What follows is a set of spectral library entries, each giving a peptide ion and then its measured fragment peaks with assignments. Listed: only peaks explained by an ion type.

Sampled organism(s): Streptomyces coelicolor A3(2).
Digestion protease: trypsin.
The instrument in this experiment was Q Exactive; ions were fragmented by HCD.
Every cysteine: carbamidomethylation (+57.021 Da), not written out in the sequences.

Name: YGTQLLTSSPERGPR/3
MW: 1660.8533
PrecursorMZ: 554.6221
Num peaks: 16
101.071 31 Imm-Q
102.054 8 Imm-E
112.086 7 Imm-R-NH3
136.075 100 Imm-Y
158.091 31 y1-NH3
175.117 55 y1
221.091 7 b2
272.170 10 y2
443.231 8 y8²⁺
468.259 9 y4-NH3
493.751 26 y9²⁺
550.291 37 y10²⁺
606.833 26 y11²⁺
670.861 12 y12²⁺
749.902 8 y14²⁺
969.457 10 y9-NH3
Match probability: 0.99

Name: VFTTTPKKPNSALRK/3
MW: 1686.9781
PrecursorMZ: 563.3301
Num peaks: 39
120.080 100 Imm-F
129.101 70 y1-H2O
130.085 11 y1-NH3
147.111 4 y1
171.112 3 int TP-CO
175.104 5 int TT-CO
185.091 19 int TT-H2O
199.106 3 int TP
203.101 5 int TT
212.102 3 int PN
219.147 54 a2
221.127 7 int FT-CO
226.153 41 int PK
231.111 4 int FT-H2O
247.142 16 b2
249.121 5 int FT
257.195 9 int KK
348.190 3 b3
354.247 12 int PKK
393.230 6 y7²⁺
457.278 10 y8²⁺
561.339 3 y10-NH3²⁺
569.852 25 y10²⁺
574.359 5 y5
620.377 8 y11²⁺
639.356 3 int PNSALR
670.903 5 y12²⁺
688.404 5 y6
712.906 3 y13-NH3²⁺
721.423 17 y13²⁺
767.440 3 y7-H2O
768.432 8 y7-NH3
785.456 76 y7
794.951 4 y14²⁺
795.456 5 y14²⁺+i
896.521 3 y8-NH3
913.549 18 y8
1041.650 5 y9
1138.696 12 y10
Match probability: 0.99

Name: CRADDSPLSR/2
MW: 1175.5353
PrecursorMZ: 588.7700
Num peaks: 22
112.086 18 Imm-R-NH3
133.042 16 a1
157.095 11 int SP-CO
158.091 21 y1-NH3
175.118 62 y1
185.090 15 int SP
245.121 14 y2-NH3
262.148 9 y2
300.110 28 b2-NH3
317.135 13 b2
472.284 18 y4
503.198 39 b4
559.316 100 y5
580.255 15 precursor-NH3²⁺
618.223 79 b5
674.342 25 y6
687.239 13 b6-H2O
705.257 40 b6
789.364 15 y7
860.406 31 y8
887.392 10 a8
915.382 11 b8
Match probability: 0.99

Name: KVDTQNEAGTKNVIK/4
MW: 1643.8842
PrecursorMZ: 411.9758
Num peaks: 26
101.071 6 Imm-Q
101.107 3 a1
102.055 12 Imm-E
129.101 100 y1-H2O
130.085 35 y1-NH3
147.112 33 y1
200.174 4 a2
210.158 6 b2-H2O
211.142 4 b2-NH3
228.169 6 b2
260.195 11 y2
325.184 6 b3-H2O
326.167 5 b3-NH3
342.211 3 int KNV
343.194 11 b3
380.236 8 y7²⁺
401.211 3 int GTKN
415.755 6 y8²⁺
426.232 8 b4-H2O
443.258 6 int TKNV
444.243 5 b4
471.270 3 y9-H2O²⁺
473.305 7 y4
601.397 5 y5
759.466 5 y7
830.502 4 y8
Match probability: 0.99